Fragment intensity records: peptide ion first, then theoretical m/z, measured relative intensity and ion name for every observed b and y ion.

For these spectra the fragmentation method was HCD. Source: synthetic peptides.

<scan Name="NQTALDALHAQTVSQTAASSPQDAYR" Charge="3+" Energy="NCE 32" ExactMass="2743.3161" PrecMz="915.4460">
<moz>175.12 243.11 338.18 344.16 375.18 409.22 518.26 524.25 533.25 582.29 643.30 652.30 691.32 725.87 749.36 836.39 855.41 923.42 959.46 964.48 994.46 1065.50 1165.57 1166.54 1168.56 1251.61 1264.63 1381.63 1480.70 1709.81</moz>
<intensity>1000 279 64 36 15 111 88 20 7 31 10 18 6 30 301 153 17 211 89 9 133 170 20 100 36 62 19 7 19 13</intensity>
<ann>"y_1+" "b_2+" "y_2+" "b_3+" "y_6++" "y_3+" "b_10++" "y_4+" "y_10++" "b_11++" "b_6+" "y_5+" "y_13++" "b_14++" "y_6+" "y_7+" "y_16++" "y_8+" "y_18++" "b_9+" "y_9+" "y_10+" "y_22++" "y_11+" "b_23++" "y_24++" "b_12+" "y_13+" "y_14+" "y_16+"</ann>
</scan>

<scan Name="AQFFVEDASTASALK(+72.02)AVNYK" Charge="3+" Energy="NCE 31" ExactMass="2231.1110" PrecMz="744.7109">
<moz>147.11 200.10 310.18 347.17 397.72 424.22 454.27 489.78 494.24 523.29 593.31 594.32 698.38 722.35 794.44 820.41 855.42 907.52 908.41 943.48 978.56 1065.59 1136.63 1167.53 1237.68 1325.60 1395.75 1638.80</moz>
<intensity>399 1000 205 474 17 401 169 55 199 202 154 696 5 80 492 122 47 247 87 67 56 177 95 9 6 20 21 8</intensity>
<ann>"y_1+" "b_2+" "y_2+" "b_3+" "y_6++" "y_3+" "y_7++" "y_8++" "b_4+" "y_4+" "b_5+" "y_5+" "y_13++" "b_6+" "y_6+" "y_15++" "b_16++" "y_7+" "b_8+" "y_17++" "y_8+" "y_9+" "y_10+" "b_11+" "y_11+" "b_13+" "y_13+" "b_15+"</ann>
</scan>

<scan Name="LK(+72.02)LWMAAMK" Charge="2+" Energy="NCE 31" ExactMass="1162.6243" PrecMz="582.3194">
<moz>147.11 278.15 314.21 349.19 369.18 420.23 427.29 525.78 551.27 613.37 737.35 744.41 850.43 886.49 1050.55</moz>
<intensity>276 102 800 312 43 242 136 73 488 6 577 25 1000 75 181</intensity>
<ann>"y_1+" "y_2+" "b_2+" "y_3+" "y_6++" "y_4+" "b_3+" "y_8++" "y_5+" "b_4+" "y_6+" "b_5+" "y_7+" "b_7+" "y_8+"</ann>
</scan>

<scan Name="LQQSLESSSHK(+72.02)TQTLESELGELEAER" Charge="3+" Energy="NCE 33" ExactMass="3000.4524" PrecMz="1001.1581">
<moz>175.12 242.15 375.20 617.33 803.39 916.47 1132.55 1261.59 1374.67</moz>
<intensity>576 543 316 373 1000 508 586 325 259</intensity>
<ann>"y_1+" "b_2+" "y_3+" "y_5+" "y_7+" "y_8+" "y_10+" "y_11+" "y_12+"</ann>
</scan>

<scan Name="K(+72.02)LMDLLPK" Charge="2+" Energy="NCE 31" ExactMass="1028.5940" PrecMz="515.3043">
<moz>147.11 244.17 314.21 357.25 415.25 442.25 445.25 470.33 560.27 585.36 673.36 716.40 786.44 829.49</moz>
<intensity>182 1000 239 65 2 5 130 75 99 82 79 444 18 167</intensity>
<ann>"y_1+" "y_2+" "b_2+" "y_3+" "y_7++" "b_7++" "b_3+" "y_4+" "b_4+" "y_5+" "b_5+" "y_6+" "b_6+" "y_7+"</ann>
</scan>

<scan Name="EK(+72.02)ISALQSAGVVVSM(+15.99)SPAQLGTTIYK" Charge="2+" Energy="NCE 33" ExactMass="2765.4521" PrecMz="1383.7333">
<moz>310.18 330.17 443.25 601.32 625.36 682.38 714.40 795.46 1091.61 1178.64 1412.71 1511.78</moz>
<intensity>435 1000 486 260 279 720 226 406 402 313 417 262</intensity>
<ann>"y_2+" "b_2+" "b_3+" "b_5+" "y_5+" "y_6+" "b_6+" "y_7+" "y_10+" "y_11+" "y_13+" "y_14+"</ann>
</scan>

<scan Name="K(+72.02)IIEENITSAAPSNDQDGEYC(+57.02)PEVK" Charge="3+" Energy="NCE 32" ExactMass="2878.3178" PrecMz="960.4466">
<moz>147.11 246.18 314.21 375.22 400.21 427.29 456.76 462.71 472.28 507.28 556.33 632.31 685.38 795.37 799.42 819.34 854.86 912.50 978.46 981.43 1013.55 1097.98 1242.66 1540.79</moz>
<intensity>601 159 361 10 10 199 192 21 1000 318 83 60 65 14 528 59 37 381 14 39 57 11 17 9</intensity>
<ann>"y_1+" "y_2+" "b_2+" "y_3+" "b_6++" "b_3+" "b_7++" "y_7++" "y_4+" "b_8++" "b_4+" "y_5+" "b_5+" "y_6+" "b_6+" "y_14++" "y_15++" "b_7+" "b_18++" "y_8+" "b_8+" "y_20++" "b_11+" "b_14+"</ann>
</scan>

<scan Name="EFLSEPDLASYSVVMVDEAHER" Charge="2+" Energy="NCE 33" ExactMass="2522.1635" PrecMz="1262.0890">
<moz>175.12 277.12 304.16 390.20 441.22 512.26 641.30 756.33 855.40 986.44 1085.50 1184.57 1197.57 1271.60 1434.67 1521.70 1592.74 1705.82 1767.85 1917.90</moz>
<intensity>299 884 139 170 524 578 1000 452 247 695 849 298 114 893 338 665 503 274 174 591</intensity>
<ann>"y_1+" "b_2+" "y_2+" "b_3+" "y_3+" "y_4+" "y_5+" "y_6+" "y_7+" "y_8+" "y_9+" "y_10+" "y_21++" "y_11+" "y_12+" "y_13+" "y_14+" "y_15+" "b_16+" "y_17+"</ann>
</scan>